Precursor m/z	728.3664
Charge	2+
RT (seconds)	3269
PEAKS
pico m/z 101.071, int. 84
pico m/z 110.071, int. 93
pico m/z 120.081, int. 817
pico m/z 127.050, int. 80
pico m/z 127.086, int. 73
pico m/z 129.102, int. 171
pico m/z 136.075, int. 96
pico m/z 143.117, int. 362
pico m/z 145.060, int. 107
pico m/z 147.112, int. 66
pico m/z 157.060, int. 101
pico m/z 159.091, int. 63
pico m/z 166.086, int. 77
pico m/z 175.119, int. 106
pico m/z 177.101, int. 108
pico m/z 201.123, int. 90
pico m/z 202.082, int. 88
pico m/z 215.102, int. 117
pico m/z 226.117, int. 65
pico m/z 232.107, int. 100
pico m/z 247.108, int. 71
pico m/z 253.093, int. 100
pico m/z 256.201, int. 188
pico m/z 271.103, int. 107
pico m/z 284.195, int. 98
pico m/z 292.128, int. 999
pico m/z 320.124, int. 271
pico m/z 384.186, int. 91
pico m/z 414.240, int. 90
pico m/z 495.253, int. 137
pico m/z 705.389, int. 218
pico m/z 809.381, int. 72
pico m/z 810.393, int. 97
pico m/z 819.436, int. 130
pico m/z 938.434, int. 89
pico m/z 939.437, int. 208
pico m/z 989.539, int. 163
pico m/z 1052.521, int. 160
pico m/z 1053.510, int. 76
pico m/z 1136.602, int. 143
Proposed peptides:
#1 [Carbamidomethyl]-DFFGINPISNFK, moderate
#2 D[Carbamidomethyl]FFGINPISNFK, very weak
Positional isomers that this scan does not fully resolve.
Neutral mass: 1454.718 Da
Identified fragments under the best match: [(120.081, "F immonium"), (129.102, "y1-H2O"), (145.060, "a1"), (147.112, "y1"), (201.123, "int(IS)"), (202.082, "int(SN)"), (292.128, "a2"), (320.124, "b2"), (495.253, "y4"), (705.389, "y6"), (819.436, "y7"), (989.539, "y9"), (1136.602, "y10")]

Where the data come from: Conditions of this sample: material: liver. The peptides come from proteins digested with trypsin. Fragmentation by HCD.